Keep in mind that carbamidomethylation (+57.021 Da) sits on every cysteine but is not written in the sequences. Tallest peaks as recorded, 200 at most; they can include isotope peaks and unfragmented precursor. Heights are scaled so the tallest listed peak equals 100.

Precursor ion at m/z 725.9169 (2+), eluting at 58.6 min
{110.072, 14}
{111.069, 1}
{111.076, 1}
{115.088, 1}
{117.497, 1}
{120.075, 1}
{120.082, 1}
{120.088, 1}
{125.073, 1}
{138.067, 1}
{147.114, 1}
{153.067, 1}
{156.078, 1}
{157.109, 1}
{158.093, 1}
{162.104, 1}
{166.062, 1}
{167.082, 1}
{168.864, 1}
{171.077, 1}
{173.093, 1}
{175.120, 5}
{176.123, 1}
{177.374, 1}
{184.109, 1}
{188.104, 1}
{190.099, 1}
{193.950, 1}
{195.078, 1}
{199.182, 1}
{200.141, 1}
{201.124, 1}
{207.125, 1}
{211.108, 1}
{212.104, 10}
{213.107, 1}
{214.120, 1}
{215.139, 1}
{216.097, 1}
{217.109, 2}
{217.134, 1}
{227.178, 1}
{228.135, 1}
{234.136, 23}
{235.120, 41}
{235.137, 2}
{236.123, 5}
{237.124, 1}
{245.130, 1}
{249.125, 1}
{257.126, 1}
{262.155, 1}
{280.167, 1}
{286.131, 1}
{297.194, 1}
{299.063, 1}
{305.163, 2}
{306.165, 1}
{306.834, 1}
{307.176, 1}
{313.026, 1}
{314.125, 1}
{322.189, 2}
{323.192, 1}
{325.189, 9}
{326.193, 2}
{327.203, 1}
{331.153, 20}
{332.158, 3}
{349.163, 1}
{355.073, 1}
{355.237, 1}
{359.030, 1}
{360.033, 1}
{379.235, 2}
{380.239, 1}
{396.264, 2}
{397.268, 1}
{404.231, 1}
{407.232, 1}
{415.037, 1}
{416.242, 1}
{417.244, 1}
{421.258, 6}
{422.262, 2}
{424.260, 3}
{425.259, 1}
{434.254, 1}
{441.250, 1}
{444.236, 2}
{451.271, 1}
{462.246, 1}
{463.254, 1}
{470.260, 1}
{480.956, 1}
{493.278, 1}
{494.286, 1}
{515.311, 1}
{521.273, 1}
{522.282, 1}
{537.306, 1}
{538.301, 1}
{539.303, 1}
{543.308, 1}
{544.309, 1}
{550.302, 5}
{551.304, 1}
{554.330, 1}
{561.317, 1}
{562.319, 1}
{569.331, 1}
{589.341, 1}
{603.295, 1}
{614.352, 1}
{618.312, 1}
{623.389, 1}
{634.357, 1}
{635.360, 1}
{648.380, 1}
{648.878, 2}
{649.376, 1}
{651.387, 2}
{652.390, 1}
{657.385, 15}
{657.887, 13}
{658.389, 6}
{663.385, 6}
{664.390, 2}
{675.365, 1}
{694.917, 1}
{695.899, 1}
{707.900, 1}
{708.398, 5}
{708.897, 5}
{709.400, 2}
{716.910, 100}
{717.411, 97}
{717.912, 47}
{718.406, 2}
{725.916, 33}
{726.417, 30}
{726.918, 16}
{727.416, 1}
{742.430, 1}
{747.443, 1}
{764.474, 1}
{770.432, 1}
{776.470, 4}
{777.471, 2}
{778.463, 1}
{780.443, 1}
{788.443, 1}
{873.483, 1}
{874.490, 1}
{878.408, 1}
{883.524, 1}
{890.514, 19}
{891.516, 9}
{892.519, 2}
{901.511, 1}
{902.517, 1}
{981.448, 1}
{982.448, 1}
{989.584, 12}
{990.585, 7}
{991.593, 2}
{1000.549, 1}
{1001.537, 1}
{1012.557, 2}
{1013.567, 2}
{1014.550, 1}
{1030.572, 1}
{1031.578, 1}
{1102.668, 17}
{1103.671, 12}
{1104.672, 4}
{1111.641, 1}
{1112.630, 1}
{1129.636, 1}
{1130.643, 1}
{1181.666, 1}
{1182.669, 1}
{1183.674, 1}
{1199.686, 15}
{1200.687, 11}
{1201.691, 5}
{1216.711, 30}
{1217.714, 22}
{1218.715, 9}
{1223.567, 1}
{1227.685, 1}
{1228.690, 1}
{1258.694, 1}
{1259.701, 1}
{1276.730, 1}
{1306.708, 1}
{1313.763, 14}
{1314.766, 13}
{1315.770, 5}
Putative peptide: HPNLVNLIEVFR, 0.70 / HPNLVNLLEVFR, 0.25
These differ only by I and L, which have the same mass.
Observed mass: 1449.819 Da
Assigned peaks, assuming the first:
716.910	precursor-H2O²⁺
717.411	precursor-H2O²⁺ iso1
717.912	precursor-H2O²⁺ iso2
235.120	b2
725.916	precursor²⁺
1216.711	y10
726.417	precursor²⁺ iso1
1217.714	y10 iso1
331.153	b3-H2O
890.514	y7
1102.668	y9
726.918	precursor²⁺ iso2
1199.686	y10-NH3
657.385	y11²⁺
1313.763	y11
110.072	Imm-H
657.887	y11²⁺ iso1
1314.766	y11 iso1
989.584	y8
1103.671	y9 iso1
1200.687	y10-NH3 iso1
212.104	int. PN
325.189	int. PNL
1218.715	y10 iso2
891.516	y7 iso1
990.585	y8 iso1
663.385	y5
658.389	y11²⁺ iso2
421.258	y3
1315.770	y11 iso2
236.123	b2 iso1
175.120	y1
1201.691	y10-NH3 iso2
550.302	y4
776.470	y6
1104.672	y9 iso2
332.158	b3-H2O iso1
424.260	int. PNLV
664.390	y5 iso1
1012.557	b9-H2O
892.519	y7 iso2
777.471	y6 iso1
991.593	y8 iso2
305.163	y2-NH3
444.236	b4-H2O
322.189	y2
651.387	int. PNLVNL
326.193	int. PNL iso1
648.878	y11-NH3²⁺
217.109	b2-H2O
422.262	y3 iso1
1013.567	b9-H2O iso1
561.317	b5
873.483	y7-NH3
551.304	y4 iso1
462.246	b4
327.203	int. NLV
649.376	y11-NH3²⁺ iso1
120.082	Imm-F
538.301	int. PNLVN
184.109	int. PN-CO
1030.572	b9
200.141	int. NL-CO
770.432	b7-H2O
543.308	b5-H2O
425.259	int. PNLV iso1
213.107	int. PN iso1
652.390	int. PNLVNL iso1
1111.641	b10-H2O
228.135	int. NL
434.254	a4
874.490	y7-NH3 iso1
1258.694	b11-H2O
404.231	y3-NH3
648.380	y11-H2O²⁺
349.163	b3
111.076	Imm-H iso1
199.182	int. LI-CO
544.309	b5-H2O iso1
207.125	a2
788.443	b7
562.319	b5 iso1
1259.701	b11-H2O iso1
158.093	y1-NH3
1129.636	b10
470.260	int. NLIE
306.165	y2-NH3 iso1
675.365	b6
1031.578	b9 iso1
1130.643	b10 iso1
463.254	b4 iso1
441.250	int. NLVN
323.192	y2 iso1
539.303	int. PNLVN iso1
883.524	b8-H2O
727.416	precursor²⁺ iso3
451.271	b8²⁺
227.178	int. LI
157.109	y1-H2O
237.124	b2 iso2
176.123	y1 iso1
214.120	int. VN

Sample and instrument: Organism: Homo sapiens. Proteolysis was carried out with trypsin. Ions fragmented via HCD.